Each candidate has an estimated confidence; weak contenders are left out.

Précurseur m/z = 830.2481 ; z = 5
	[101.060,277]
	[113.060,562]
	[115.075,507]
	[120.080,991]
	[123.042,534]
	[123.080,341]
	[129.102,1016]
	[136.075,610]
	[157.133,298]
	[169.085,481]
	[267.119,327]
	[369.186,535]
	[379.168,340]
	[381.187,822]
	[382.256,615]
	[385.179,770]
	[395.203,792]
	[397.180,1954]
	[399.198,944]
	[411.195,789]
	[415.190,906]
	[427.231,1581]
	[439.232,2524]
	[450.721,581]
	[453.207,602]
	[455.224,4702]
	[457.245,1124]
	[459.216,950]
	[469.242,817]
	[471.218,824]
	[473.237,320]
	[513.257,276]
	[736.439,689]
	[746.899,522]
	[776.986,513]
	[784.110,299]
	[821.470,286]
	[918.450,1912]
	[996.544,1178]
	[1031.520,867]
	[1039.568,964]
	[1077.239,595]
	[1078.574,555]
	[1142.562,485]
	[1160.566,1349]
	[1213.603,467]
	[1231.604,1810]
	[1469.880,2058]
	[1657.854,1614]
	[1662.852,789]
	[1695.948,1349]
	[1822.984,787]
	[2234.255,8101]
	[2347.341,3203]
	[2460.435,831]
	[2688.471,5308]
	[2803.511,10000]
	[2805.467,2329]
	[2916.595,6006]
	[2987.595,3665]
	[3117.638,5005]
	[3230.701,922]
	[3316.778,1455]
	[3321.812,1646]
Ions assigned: none
Proposed peptide: no peptide assigned
Observed mass: 4146.204 Da

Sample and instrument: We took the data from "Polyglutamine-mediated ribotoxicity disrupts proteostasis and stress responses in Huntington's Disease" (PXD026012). The study covers Homo sapiens and Mus musculus. Experimental condition: method: HCD, Orbitrap MS/MS peak list (MaxQuant). Protease: trypsin. These are deconvoluted peaks, so an ion of higher charge, the precursor included, can appear at its 1+ m/z.